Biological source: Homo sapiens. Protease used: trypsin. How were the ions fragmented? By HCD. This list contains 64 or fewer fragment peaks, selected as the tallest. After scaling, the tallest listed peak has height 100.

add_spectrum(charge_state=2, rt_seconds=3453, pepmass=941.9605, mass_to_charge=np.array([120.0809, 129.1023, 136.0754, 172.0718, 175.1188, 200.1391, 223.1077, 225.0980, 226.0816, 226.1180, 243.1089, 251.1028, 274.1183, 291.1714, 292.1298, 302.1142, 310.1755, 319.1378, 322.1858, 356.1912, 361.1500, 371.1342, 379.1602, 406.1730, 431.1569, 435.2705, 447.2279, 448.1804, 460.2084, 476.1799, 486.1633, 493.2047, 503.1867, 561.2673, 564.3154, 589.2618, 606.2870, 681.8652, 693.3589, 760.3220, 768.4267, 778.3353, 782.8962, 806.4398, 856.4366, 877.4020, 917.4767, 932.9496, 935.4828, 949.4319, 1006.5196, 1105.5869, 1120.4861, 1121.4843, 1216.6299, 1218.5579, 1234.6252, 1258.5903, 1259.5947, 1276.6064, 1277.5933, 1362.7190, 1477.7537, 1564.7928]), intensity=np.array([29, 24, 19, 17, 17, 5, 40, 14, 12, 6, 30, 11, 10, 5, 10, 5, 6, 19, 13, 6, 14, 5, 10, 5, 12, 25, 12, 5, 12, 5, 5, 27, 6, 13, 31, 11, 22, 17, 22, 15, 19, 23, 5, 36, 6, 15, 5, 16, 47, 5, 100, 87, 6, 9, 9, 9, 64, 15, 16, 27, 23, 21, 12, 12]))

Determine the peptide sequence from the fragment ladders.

The neutral mass is 1881.906 Da for the 2+ precursor at m/z 941.9605.

y series, read from the C-terminus, starting from water plus a proton (19.018):
y1 175.1188: +156.1010 = R
y2 322.1858: +147.0670 = F
y3 435.2705: +113.0847 = L/I
y4 564.3154: +129.0449 = E
y5 693.3589: +129.0435 = E
y6 806.4398: +113.0809 = L/I
y7 935.4828: +129.0430 = E
y8 1006.5196: +71.0368 = A
y9 1105.5869: +99.0673 = V
y10 1234.6252: +129.0383 = E
y11 1362.7190: +128.0938 = K
y12 1477.7537: +115.0347 = D
y13 1564.7928: +87.0391 = S
MH+ - last y ion: 318.12 = a gap, left open

Reading from the N-terminal end, the b series starts at a proton (1.007):
b2 172.0718: +171.0645 = perhaps G + N (order unknown)
b3 319.1378: +147.0660 = F
b4 406.1730: +87.0352 = S
b? 778.3353: +372.1623 = perhaps W + W
b? 877.4020: +99.0667 = V

The steps fix {171.0645}FSDKEVAELEELFR, where a mass stands for residues that they leave open. Mass does not tell L from I, so L stands for either.

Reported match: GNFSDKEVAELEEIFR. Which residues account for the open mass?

171.0645: GN, 171.064 by calculation
Peptide mass: 1881.911 Da (calculated).

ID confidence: 99%
Ion assignments: 120.0809 imm F, 172.0718 b2, 175.1188 y1, 302.1142 b3-NH3, 319.1378 b3, 322.1858 y2, 406.1730 b4, 435.2705 y3, 503.1867 b5-H2O, 564.3154 y4, 681.8652 y11++, 693.3589 y5, 760.3220 b7-H2O, 778.3353 b7, 782.8962 y13++, 806.4398 y6, 856.4366 y14++, 877.4020 b8, 917.4767 y7-H2O, 932.9496 p-H2O++, 935.4828 y7, 1006.5196 y8, 1105.5869 y9, 1216.6299 y10-H2O, 1234.6252 y10, 1362.7190 y11, 1477.7537 y12, 1564.7928 y13